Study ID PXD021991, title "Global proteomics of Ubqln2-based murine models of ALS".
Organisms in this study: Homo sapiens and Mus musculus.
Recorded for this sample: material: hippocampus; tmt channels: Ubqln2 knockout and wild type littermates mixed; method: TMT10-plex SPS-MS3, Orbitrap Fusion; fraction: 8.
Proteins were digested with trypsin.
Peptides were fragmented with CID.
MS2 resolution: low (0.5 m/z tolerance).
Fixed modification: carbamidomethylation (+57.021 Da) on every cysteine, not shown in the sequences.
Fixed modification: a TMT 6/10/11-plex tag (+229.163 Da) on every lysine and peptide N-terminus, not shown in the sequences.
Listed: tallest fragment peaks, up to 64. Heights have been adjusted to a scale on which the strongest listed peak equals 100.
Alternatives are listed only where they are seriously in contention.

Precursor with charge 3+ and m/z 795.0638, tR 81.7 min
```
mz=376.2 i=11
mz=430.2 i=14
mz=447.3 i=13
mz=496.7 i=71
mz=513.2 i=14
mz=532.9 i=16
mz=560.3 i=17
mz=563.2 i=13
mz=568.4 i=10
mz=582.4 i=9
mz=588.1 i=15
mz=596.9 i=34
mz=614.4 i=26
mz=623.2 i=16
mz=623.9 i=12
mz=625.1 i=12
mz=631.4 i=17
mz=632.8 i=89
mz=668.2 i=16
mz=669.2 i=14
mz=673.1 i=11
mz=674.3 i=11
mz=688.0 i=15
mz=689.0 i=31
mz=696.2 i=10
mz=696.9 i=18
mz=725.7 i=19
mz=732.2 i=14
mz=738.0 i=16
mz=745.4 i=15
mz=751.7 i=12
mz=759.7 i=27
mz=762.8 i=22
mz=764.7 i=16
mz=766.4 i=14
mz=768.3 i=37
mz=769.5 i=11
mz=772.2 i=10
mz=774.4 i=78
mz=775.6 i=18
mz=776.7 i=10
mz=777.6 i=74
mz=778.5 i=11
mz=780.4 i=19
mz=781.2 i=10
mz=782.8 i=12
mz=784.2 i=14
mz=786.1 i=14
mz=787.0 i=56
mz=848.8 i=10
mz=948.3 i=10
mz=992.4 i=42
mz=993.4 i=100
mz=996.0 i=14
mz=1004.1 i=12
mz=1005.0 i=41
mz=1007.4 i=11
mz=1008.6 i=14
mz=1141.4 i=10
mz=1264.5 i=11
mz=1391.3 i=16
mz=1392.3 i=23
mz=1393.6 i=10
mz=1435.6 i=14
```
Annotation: 376.2 -> y1+, 447.3 -> y2+, 496.7 -> y6++, 532.9 -> b9++, 563.2 -> b3-H2O+, 568.4 -> b10++, 596.9 -> b11++, 625.1 -> y9++, 632.8 -> b12++, 668.2 -> b4+, 689.0 -> y11++, 780.4 -> y4+, 992.4 -> y6+, 1007.4 -> b8+
Rank 1: TSYSPGGQGAGAQPDM(ox)WAK 0.80; alternatively TSYSPGGQGAGAQPEM(ox)WGK 0.05
Measured neutral mass: 2382.170 Da